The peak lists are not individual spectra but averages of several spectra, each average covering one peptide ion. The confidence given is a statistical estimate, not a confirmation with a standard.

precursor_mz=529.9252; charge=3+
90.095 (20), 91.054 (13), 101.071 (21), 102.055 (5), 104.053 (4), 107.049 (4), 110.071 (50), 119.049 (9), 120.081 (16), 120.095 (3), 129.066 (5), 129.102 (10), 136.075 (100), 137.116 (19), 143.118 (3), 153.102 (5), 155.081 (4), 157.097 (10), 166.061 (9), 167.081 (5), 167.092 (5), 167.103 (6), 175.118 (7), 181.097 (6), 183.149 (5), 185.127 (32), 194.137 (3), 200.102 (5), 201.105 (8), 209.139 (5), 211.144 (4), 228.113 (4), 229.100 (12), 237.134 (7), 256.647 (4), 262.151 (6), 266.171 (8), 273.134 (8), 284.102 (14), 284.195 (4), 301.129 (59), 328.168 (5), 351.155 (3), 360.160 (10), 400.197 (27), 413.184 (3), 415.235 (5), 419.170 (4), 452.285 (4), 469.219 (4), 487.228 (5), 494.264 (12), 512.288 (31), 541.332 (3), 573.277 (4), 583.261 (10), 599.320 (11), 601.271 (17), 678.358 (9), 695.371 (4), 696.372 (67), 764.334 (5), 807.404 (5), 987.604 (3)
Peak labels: 101.071 = imm. Q | 104.053 = imm. M | 110.071 = imm. H | 136.075 = imm. Y | 185.127 = y1 | 201.105 = internal PM-CO | 209.139 = internal HV-CO | 229.100 = internal PM | 237.134 = internal HV | 256.647 = y4(2+) | 273.134 = a2 | 284.195 = y2 | 301.129 = b2 | 328.168 = internal PMV | 400.197 = b3 | 413.184 = internal PSPM | 415.235 = y3 | 469.219 = b4-H2O | 487.228 = b4 | 512.288 = y4 | 573.277 = a5 | 583.261 = b5-H2O | 599.320 = y5 | 601.271 = b5 | 678.358 = y6-H2O | 696.372 = y6 | 764.334 = b6 | 807.404 = y7-NH3
Assignment: YHVSNYQPSPMVR[+10.0083]
Probability: 0.99
Lower-ranked matches: none close
PTMs: a heavy SILAC label on R13 | Monoisotopic mass: 1586.7539 Da | Explained intensity: 67% | Protein match: Uncharacterized protein YggE (yggE, P0ADS6) | Taxon: Escherichia coli | Order not fixed by the main ion series: Y1-H2

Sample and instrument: Species sampled: Escherichia coli. The technique used to fragment the peptides was HCD.